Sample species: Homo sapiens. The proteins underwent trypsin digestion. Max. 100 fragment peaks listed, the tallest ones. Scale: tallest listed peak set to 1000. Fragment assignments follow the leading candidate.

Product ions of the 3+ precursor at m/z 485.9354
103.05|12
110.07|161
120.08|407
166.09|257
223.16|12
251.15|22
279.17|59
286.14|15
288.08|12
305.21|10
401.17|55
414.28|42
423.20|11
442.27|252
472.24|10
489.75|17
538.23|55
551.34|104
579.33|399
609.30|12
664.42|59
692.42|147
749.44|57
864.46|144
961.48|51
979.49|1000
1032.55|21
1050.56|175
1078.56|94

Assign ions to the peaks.
166.09 -> y1 +F | 279.17 -> y2 +L | 442.27 -> b1 +[TMTpro]-H | 579.33 -> b2 +H | 692.42 -> b3 +L | 749.44 -> b4 +G | 864.46 -> b5 +D | 979.49 -> b6 +D | 1078.56 -> b7 +V | 961.48 -> b6-H2O | 414.28 -> a1 | 551.34 -> a2 | 664.42 -> a3 | 1050.56 -> a7 | 223.16 -> int(HL-CO) | 251.15 -> int(HL) | 286.14 -> int(LGD) | 288.08 -> int(GDD) | 401.17 -> int(LGDD) | 423.20 -> int(HLGD) | 110.07 -> imm. H | 120.08 -> imm. F | 305.21 -> cleaved tag

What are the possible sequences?
1. [TMTpro]-HHLGDDVVLF 0.99

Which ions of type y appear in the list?
y1 and y2.

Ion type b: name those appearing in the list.
b1, b2, b3, b4, b5, b6 and b7.

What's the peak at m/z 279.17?
The peak at m/z 279.17 is y2: the last 2 residues (LF), charge 1+.

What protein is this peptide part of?
Beta-galactosidase (GLB1, P16278), residues 209 to 218.